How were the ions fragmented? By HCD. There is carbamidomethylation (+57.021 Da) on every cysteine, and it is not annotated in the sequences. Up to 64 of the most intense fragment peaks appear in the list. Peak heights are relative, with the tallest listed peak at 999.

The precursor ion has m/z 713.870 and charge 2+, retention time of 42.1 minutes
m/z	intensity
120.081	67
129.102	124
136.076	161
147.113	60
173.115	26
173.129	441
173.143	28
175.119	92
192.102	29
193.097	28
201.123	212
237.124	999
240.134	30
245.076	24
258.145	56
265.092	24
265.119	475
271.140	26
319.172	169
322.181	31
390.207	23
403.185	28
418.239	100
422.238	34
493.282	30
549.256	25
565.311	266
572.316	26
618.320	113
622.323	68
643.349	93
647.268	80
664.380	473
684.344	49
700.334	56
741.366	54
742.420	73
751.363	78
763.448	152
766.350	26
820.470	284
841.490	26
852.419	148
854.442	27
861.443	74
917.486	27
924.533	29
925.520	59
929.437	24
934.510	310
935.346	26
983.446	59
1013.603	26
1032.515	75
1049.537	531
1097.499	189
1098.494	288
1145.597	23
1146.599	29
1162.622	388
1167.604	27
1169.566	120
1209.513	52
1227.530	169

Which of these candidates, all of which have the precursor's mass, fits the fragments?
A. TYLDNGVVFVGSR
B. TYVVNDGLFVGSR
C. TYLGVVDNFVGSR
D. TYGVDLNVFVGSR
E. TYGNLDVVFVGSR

Selected: A, TYLDNGVVFVGSR. Matching b and y ions: 11 for A, 6 for B, 7 for C, 7 for D and 8 for E.

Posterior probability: 0.99
Annotated peaks:
| m/z | ion |
|---|---|
| 175.12 | y1 +R |
| 319.17 | y3 +GS |
| 418.24 | y4 +V |
| 565.31 | y5 +F |
| 664.38 | y6 +V |
| 763.45 | y7 +V |
| 820.47 | y8 +G |
| 934.51 | y9 +N |
| 1049.54 | y10 +D |
| 1162.62 | y11 +L |
| 265.12 | b2 +TY |
| 917.49 | y9-NH3 |
| 1032.52 | y10-NH3 |
| 1145.60 | y11-NH3 |
| 647.27 | b6-NH3 |
| 237.12 | a2 |
| 271.14 | int NGV |
| 120.08 | immonium F |
| 136.08 | immonium Y |
| 1146.60 | y11-NH3 13C |